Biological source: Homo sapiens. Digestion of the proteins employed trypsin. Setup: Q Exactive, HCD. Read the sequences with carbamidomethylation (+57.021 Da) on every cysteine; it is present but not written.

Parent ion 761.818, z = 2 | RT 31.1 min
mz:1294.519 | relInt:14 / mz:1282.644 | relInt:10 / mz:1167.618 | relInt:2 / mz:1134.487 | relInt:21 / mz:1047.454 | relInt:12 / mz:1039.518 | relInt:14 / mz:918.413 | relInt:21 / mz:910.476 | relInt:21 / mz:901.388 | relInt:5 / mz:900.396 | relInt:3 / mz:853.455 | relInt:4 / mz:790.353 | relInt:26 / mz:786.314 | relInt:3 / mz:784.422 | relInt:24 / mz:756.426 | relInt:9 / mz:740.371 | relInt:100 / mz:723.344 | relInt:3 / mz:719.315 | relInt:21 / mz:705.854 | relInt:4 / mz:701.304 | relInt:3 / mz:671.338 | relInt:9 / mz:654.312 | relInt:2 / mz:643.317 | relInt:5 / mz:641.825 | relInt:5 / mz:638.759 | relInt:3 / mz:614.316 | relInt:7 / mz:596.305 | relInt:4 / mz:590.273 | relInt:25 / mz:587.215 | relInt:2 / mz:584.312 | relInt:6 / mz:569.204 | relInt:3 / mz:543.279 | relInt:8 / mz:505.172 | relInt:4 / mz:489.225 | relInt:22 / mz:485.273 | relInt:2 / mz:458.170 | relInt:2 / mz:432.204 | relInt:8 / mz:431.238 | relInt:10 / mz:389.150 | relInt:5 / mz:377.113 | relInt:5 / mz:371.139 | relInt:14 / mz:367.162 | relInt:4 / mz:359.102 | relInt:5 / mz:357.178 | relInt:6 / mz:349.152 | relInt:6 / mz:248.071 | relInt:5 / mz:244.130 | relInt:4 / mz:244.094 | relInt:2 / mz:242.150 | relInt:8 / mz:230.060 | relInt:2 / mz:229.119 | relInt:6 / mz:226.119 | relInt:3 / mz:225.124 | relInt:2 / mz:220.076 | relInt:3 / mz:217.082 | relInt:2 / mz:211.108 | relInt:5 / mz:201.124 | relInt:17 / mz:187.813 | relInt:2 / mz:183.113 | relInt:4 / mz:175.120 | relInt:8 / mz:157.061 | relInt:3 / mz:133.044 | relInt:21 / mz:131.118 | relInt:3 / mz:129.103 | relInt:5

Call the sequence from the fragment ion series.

The 2+ precursor ion, m/z 761.818, has neutral mass 1521.621 Da.

y fragments, read from the C-terminus, starting with one water and one proton (19.018):
y1 175.120: +156.102 = R
y3 432.204: +257.084 = a gap that fits C(+57.02) + P, or E + Q (order open)
y4 489.225: +57.021 = G
y5 590.273: +101.048 = T
y6 719.315: +129.042 = E
y7 790.353: +71.038 = A
y8 918.413: +128.060 = Q
y9 1047.454: +129.041 = E
y10 1134.487: +87.033 = S
y11 1294.519: +160.032 = C(+57.02)
Remaining mass between the last y ion and MH+: 228.11 = a gap that fits D + L/I, or E + V, or M + P (order open)

b series, read from the N-terminus, beginning at a proton (1.007):
b2 229.119: +228.112 = a gap that fits D + L/I, or E + V, or M + P (order open)
b3 389.150: +160.031 = C(+57.02)

Partial sequence: {228.112}CSEQAETG{257.084}R.

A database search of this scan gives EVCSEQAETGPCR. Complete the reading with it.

EV accounts for the 228.112 gap (calc. 228.111).
PC[+57.0215] accounts for the 257.084 gap (calc. 257.083).
Peptide mass: 1521.619 Da (calculated).

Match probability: 99%
Peak identities: 175.120 [y1] | 432.204 [y3] | 489.225 [y4] | 590.273 [y5] | 719.315 [y6] | 790.353 [y7] | 918.413 [y8] | 1047.454 [y9] | 1134.487 [y10] | 1294.519 [y11] | 229.119 [b2] | 389.150 [b3] | 701.304 [y6-H2O] | 900.396 [y8-H2O] | 901.388 [y8-NH3] | 638.759 [y11-H2O++] | 211.108 [b2-H2O] | 371.139 [b3-H2O] | 458.170 [b4-H2O] | 587.215 [b5-H2O] | 786.314 [b7-H2O] | 201.124 [a2] | 217.082 [int(SE)] | 220.076 [int(CS-CO)] | 230.060 [int(CS-H2O)] | 248.071 [int(CS)] | 359.102 [int(CSE-H2O)] | 377.113 [int(CSE)] | 505.172 [int(CSEQ)] | 133.044 [imm. C(cam)]